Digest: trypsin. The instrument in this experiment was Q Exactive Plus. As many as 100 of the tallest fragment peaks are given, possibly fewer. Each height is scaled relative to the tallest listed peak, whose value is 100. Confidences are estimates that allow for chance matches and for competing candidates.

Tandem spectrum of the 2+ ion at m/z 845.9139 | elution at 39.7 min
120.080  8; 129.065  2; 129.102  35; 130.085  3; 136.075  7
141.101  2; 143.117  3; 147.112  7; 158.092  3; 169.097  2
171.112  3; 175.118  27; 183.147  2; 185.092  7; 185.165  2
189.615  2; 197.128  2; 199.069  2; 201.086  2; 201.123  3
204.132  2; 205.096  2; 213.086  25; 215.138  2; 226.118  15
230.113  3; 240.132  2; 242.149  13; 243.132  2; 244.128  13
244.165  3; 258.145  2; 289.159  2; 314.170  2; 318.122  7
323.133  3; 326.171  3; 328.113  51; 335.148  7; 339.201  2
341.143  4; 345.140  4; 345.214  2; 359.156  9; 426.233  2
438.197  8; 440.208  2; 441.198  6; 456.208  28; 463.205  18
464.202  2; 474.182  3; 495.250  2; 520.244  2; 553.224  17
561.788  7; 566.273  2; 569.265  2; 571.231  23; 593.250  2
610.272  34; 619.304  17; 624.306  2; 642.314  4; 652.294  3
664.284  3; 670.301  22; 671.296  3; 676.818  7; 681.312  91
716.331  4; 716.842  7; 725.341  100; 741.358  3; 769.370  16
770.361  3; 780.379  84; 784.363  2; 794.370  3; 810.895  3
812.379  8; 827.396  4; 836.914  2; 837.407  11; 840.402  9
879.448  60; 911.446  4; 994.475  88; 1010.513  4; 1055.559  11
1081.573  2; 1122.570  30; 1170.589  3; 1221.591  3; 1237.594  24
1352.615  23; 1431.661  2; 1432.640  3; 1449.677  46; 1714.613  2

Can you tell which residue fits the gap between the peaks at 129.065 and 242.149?
Observed difference: 113.084. Matching residue: leucine or isoleucine (L/I). Residue mass: 113.084.

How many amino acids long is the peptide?
15 residues long.

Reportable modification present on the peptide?
Yes. Present: carbamidomethylation on C14.

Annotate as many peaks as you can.
mz,ion
120.080,imm. F
129.065,b2
143.117,int GL-CO
158.092,y1-NH3
171.112,int GL
175.118,y1
185.092,int PD-CO
213.086,int PD
242.149,b3
244.128,int DK
314.170,int DVV
318.122,y2-NH3
326.171,int LPD
328.113,int PDD
335.148,y2
339.201,b4
359.156,int DDK
441.198,int LPDD
456.208,int PDDK
463.205,y3
474.182,int DDKD
561.788,y9²⁺
571.231,int PDDKD
593.250,y4-NH3
610.272,y4
619.304,y10²⁺
664.284,y5-NH3
670.301,int PDDKDV
676.818,y11²⁺
681.312,y5
716.331,y12-H2O²⁺
725.341,y12²⁺
780.379,y6
794.370,b8-H2O
812.379,b8
836.914,precursor-H2O²⁺
837.407,precursor-NH3²⁺
879.448,y7
911.446,b9
994.475,y8
1010.513,b10
1122.570,y9
1237.594,y10
1352.615,y11
1431.661,y12-H2O
1432.640,y12-NH3
1449.677,y12

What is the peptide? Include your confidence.
AGLPDDKDVVAFQC(cam)R
Confidence: 99%

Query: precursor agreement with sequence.
The theoretical value, m/z 845.9145, yields a relative error of -0.7 ppm.